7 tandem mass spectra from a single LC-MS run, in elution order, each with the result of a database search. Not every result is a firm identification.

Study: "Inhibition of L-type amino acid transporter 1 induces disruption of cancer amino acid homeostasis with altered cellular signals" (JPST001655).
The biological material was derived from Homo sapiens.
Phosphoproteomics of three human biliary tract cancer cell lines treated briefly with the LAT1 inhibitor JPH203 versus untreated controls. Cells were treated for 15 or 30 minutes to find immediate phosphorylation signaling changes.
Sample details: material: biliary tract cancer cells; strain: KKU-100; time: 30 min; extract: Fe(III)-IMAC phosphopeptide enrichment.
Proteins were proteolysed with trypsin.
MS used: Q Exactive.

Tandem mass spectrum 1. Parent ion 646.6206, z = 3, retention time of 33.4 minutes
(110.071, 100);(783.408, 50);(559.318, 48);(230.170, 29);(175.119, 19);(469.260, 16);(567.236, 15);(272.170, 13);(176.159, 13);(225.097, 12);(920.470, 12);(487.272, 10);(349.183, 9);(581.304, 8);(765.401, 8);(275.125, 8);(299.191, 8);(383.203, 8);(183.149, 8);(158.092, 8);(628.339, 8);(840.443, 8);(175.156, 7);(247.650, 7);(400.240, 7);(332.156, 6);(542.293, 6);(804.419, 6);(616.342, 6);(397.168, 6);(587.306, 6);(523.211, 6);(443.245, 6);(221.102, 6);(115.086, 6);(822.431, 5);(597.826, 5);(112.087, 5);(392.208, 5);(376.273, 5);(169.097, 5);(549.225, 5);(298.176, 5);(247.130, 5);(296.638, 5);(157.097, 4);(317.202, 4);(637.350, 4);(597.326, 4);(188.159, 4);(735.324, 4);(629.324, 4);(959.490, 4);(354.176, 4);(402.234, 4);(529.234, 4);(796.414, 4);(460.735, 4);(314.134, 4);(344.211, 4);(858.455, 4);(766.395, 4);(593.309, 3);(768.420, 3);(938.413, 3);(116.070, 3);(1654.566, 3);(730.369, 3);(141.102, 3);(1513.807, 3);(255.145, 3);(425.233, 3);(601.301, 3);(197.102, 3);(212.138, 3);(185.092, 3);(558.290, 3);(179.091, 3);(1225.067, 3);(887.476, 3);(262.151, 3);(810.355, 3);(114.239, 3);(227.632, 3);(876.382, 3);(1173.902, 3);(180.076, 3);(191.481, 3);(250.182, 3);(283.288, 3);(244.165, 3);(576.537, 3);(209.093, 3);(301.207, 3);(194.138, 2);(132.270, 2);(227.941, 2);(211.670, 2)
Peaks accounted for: 175.12 [y1]; 262.15 [y2]; 349.18 [y3]; 559.32 [y5]; 783.41 [y7]; 392.21 [y7++]; 920.47 [y8]; 460.74 [y8++]; 317.20 [b1]; 158.09 [y1-NH3]; 332.16 [y3-NH3]; 542.29 [y5-NH3]; 628.34 [y6-H2O]; 629.32 [y6-NH3]; 765.40 [y7-H2O]; 383.20 [y7-H2O++]; 400.24 [b2-H3PO4]; 567.24 [b3-H3PO4]; 735.32 [b5-H3PO4]; 529.23 [b8-H3PO4++]; 141.10 [internal PA-CO]; 157.10 [internal SP-CO]; 169.10 [internal PA]; 185.09 [internal SP]; 197.10 [internal HS-CO]; 225.10 [internal HS]; 247.13 [internal HH-CO]; 275.13 [internal HH]; 298.18 [internal SPI]; 354.18 [internal PAGQ]; 110.07 [imm H]; 112.09 [imm R-NH3]; 230.17 [tag ion]
Rank 1: [TMT6plex]-ST[Phospho]S[Phospho]PAGQHHSPISSR
Assignment confidence: 0.60
Alternatives: [TMT6plex]-S[Phospho]TS[Phospho]PAGQHHSPISSR (confidence 0.35)
The site of the modification is ambiguous.

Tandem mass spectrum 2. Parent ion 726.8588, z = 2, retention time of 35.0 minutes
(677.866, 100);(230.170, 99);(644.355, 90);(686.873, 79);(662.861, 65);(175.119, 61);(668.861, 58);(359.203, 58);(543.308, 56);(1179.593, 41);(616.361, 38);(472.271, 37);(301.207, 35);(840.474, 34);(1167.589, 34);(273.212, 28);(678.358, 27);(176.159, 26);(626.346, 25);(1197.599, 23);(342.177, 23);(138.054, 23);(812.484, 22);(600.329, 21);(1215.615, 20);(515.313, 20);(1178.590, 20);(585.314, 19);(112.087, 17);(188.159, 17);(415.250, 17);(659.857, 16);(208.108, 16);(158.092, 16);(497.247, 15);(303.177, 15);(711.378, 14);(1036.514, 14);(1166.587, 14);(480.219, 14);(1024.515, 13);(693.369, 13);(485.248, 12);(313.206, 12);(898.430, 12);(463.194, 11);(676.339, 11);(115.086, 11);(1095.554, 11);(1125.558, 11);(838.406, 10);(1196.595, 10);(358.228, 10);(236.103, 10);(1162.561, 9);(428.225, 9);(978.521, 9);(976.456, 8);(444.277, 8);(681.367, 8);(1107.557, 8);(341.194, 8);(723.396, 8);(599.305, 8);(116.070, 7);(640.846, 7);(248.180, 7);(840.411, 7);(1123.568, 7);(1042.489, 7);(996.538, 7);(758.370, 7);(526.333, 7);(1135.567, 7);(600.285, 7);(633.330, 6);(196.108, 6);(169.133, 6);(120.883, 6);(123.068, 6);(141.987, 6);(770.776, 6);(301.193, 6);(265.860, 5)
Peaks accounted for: 175.12 [y1]; 359.20 [y3]; 301.21 [b1]; 358.23 [b2]; 415.25 [b3]; 472.27 [b4]; 543.31 [b5]; 644.36 [b6]; 840.47 [b8]; 158.09 [y1-NH3]; 341.19 [y3-H2O]; 342.18 [y3-NH3]; 428.23 [y4-H3PO4]; 711.38 [y7-H3PO4]; 626.35 [b6-H2O]; 723.40 [b7-H2O]; 996.54 [b10-H3PO4]; 273.21 [a1]; 444.28 [a4]; 515.31 [a5]; 616.36 [a6]; 812.48 [a8]; 677.87 [prec-H3PO4++]; 112.09 [imm R-NH3]; 230.17 [tag ion]
Rank 1: [TMT6plex]-AGGGATPVSS[Phospho]PSR
Assignment confidence: 0.95
Theoretical neutral mass: 1451.6973 Da; Precursor error: +4.0 ppm; Matched intensity: 48%

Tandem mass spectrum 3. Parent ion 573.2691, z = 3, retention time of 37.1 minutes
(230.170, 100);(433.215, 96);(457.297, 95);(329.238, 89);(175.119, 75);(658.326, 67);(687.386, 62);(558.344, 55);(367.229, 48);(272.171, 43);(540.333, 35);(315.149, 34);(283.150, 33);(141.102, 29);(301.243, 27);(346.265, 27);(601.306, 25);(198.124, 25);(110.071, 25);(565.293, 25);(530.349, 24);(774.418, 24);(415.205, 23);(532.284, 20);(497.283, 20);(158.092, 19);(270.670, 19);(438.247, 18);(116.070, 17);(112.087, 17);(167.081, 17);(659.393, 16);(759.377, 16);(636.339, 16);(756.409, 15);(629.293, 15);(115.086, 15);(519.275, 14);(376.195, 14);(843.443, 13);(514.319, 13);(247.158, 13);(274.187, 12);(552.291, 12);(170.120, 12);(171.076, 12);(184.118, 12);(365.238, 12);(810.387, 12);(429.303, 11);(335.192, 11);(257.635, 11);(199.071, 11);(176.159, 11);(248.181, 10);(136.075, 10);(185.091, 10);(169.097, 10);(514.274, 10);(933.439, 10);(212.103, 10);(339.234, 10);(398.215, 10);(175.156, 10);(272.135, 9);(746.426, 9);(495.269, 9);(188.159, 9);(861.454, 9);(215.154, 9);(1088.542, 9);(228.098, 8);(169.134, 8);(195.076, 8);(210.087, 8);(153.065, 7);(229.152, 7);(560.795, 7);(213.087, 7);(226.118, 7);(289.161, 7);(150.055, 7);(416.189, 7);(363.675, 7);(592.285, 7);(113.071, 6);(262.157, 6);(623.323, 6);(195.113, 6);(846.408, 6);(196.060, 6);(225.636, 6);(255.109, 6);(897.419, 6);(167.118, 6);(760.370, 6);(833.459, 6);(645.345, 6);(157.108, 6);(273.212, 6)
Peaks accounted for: 175.12 [y1]; 289.16 [y2]; 376.20 [y3]; 433.22 [y4]; 532.28 [y5]; 329.24 [b1]; 457.30 [b2]; 558.34 [b3]; 687.39 [b4]; 774.42 [b5]; 861.45 [b6]; 157.11 [y1-H2O]; 158.09 [y1-NH3]; 272.14 [y2-NH3]; 415.21 [y4-H2O]; 416.19 [y4-NH3]; 514.27 [y5-H2O]; 601.31 [y6-H3PO4]; 658.33 [y7-H3PO4]; 759.38 [y8-H3PO4]; 846.41 [y9-H3PO4]; 933.44 [y10-H3PO4]; 540.33 [b3-H2O]; 756.41 [b5-H2O]; 843.44 [b6-H2O]; 1088.54 [b9-H3PO4]; 301.24 [a1]; 429.30 [a2]; 530.35 [a3]; 659.39 [a4]; 746.43 [a5]; 833.46 [a6]; 112.09 [imm R-NH3]; 230.17 [tag ion]
Rank 1: [TMT6plex]-VQTESSTGS[Phospho]VGSNR
Assignment confidence: 0.99
Theoretical neutral mass: 1716.7883 Da; Precursor error: -1.6 ppm; Matched intensity: 54%

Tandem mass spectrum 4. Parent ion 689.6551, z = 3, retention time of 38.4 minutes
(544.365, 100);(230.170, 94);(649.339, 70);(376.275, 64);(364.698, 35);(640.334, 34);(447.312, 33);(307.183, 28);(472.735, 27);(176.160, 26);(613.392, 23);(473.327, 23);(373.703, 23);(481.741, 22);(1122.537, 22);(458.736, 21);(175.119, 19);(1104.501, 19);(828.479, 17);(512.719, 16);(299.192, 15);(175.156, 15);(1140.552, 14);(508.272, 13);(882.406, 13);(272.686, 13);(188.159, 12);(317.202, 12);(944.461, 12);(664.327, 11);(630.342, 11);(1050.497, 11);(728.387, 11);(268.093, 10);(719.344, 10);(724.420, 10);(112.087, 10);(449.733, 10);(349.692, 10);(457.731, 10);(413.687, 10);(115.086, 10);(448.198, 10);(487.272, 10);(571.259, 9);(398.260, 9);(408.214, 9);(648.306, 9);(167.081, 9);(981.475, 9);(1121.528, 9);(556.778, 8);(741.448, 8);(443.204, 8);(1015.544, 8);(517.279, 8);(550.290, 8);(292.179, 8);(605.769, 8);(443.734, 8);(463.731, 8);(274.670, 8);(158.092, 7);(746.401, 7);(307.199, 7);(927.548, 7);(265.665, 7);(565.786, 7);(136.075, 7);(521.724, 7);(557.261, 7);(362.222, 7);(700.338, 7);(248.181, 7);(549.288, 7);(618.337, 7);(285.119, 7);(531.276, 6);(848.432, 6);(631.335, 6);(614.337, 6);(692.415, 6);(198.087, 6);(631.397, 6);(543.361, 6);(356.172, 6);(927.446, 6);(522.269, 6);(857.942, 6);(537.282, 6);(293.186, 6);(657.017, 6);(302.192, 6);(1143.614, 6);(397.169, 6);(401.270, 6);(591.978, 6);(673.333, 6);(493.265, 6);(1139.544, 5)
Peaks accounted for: 376.28 [y1]; 447.31 [y2]; 544.37 [y3]; 272.69 [y3++]; 463.73 [y6++]; 265.67 [b3++]; 356.17 [b4++]; 413.69 [b5++]; 521.72 [b7++]; 571.26 [b8++]; 613.39 [y4-H3PO4]; 307.20 [y4-H3PO4++]; 741.45 [y5-H3PO4]; 828.48 [y6-H3PO4]; 927.55 [y7-H3PO4]; 1143.61 [y9-H3PO4]; 307.18 [b4-H3PO4++]; 728.39 [b5-H3PO4]; 364.70 [b5-H3PO4++]; 408.21 [b6-H3PO4++]; 448.20 [b6-H2O++]; 944.46 [b7-H3PO4]; 472.74 [b7-H3PO4++]; 512.72 [b7-H2O++]; 522.27 [b8-H3PO4++]; 565.79 [b9-H3PO4++]; 605.77 [b9-H2O++]; 112.09 [imm R-NH3]; 230.17 [tag ion]
Rank 1: [TMT6plex]-GRST[Phospho]DSEVSQS[Phospho]PAK[TMT6plex]
Assignment confidence: 0.70
Alternatives: [TMT6plex]-GRST[Phospho]DSEVS[Phospho]QSPAK[TMT6plex] (confidence 0.15); [TMT6plex]-GRS[Phospho]TDSEVSQS[Phospho]PAK[TMT6plex] (confidence 0.10)
The site of the modification is ambiguous.

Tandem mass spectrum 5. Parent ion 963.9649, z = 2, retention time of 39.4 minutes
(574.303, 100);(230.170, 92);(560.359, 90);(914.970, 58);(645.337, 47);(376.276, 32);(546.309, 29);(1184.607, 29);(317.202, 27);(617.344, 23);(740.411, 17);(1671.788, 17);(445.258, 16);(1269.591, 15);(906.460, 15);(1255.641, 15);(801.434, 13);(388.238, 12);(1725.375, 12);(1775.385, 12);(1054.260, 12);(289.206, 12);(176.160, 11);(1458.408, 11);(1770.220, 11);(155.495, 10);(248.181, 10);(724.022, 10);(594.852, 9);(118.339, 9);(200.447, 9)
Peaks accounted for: 376.28 [y1]; 560.36 [y3]; 317.20 [b1]; 388.24 [b2]; 445.26 [b3]; 574.30 [b4]; 645.34 [b5]; 1184.61 [y9-H3PO4]; 1255.64 [y10-H3PO4]; 1269.59 [b11-H3PO4]; 289.21 [a1]; 546.31 [a4]; 617.34 [a5]; 914.97 [prec-H3PO4++]; 230.17 [tag ion]
Rank 1: [TMT6plex]-SAGEAPSENQS[Phospho]PSK[TMT6plex]
Assignment confidence: 0.90
Alternatives: [TMT6plex]-SAGEAPS[Phospho]ENQSPSK[TMT6plex] (confidence 0.10)
The site of the modification is ambiguous.
Theoretical neutral mass: 1925.9137 Da; Precursor error: +0.8 ppm; Matched intensity: 76%

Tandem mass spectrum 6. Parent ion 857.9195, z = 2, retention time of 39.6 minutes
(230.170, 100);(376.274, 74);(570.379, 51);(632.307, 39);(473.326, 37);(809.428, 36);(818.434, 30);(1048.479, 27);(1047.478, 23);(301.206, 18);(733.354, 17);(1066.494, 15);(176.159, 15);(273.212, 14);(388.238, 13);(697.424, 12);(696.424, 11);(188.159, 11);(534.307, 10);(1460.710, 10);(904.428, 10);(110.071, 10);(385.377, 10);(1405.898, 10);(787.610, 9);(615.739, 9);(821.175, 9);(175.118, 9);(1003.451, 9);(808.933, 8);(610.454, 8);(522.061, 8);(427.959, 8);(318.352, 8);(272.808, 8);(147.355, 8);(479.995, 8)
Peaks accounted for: 376.27 [y1]; 473.33 [y2]; 570.38 [y3]; 301.21 [b1]; 388.24 [b2]; 632.31 [b4]; 733.35 [b5]; 696.42 [y5-H3PO4]; 1066.49 [y8-NH3]; 1047.48 [b9-H3PO4]; 273.21 [a1]; 808.93 [prec-H3PO4++]; 230.17 [tag ion]; 1048.48 [b9-H3PO4 isotope]
Rank 1: [TMT6plex]-ASEDTTSGS[Phospho]PPK[TMT6plex]
Assignment confidence: 0.85
Alternatives: [TMT6plex]-ASEDTTS[Phospho]GSPPK[TMT6plex] (confidence 0.05); [TMT6plex]-ASEDTT[Phospho]SGSPPK[TMT6plex] (confidence 0.05)
The site of the modification is ambiguous.
Theoretical neutral mass: 1713.8228 Da; Precursor error: +1.0 ppm; Matched intensity: 63%

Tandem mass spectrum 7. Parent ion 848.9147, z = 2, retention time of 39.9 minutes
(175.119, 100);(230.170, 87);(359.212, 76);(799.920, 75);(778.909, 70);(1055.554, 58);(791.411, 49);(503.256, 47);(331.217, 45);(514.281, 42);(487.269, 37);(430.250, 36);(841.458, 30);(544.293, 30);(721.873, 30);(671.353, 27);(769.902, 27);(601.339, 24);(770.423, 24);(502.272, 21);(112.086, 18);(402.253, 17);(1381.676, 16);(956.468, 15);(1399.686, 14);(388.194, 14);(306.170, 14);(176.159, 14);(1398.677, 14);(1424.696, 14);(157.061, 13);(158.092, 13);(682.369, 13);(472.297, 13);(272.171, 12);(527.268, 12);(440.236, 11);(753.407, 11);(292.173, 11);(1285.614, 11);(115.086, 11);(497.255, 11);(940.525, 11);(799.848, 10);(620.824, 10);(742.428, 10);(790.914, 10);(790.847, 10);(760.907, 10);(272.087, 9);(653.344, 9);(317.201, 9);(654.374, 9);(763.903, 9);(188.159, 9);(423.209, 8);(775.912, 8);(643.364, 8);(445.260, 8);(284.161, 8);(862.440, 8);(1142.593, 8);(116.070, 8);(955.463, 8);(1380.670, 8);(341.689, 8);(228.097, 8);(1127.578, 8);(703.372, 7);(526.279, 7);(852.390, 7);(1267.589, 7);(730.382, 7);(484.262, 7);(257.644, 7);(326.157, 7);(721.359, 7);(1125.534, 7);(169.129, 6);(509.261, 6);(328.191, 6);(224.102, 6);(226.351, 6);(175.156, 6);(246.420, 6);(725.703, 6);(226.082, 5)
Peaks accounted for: 175.12 [y1]; 331.22 [y2]; 359.21 [b1]; 430.25 [b2]; 487.27 [b3]; 671.35 [b5]; 770.42 [b6]; 841.46 [b7]; 940.53 [b8]; 1055.55 [b9]; 1142.59 [b10]; 158.09 [y1-NH3]; 544.29 [y5-H3PO4]; 620.82 [y13-H3PO4++]; 653.34 [b5-H2O]; 402.25 [a2]; 742.43 [a6]; 799.92 [prec-H3PO4++]; 284.16 [internal PSV]; 112.09 [imm R-NH3]; 230.17 [tag ion]
Rank 1: [TMT6plex]-EAGPSVAVDSS[Phospho]GRR
Assignment confidence: 0.80
Alternatives: [TMT6plex]-EAGPSVAVDS[Phospho]SGRR (confidence 0.20)
The site of the modification is ambiguous.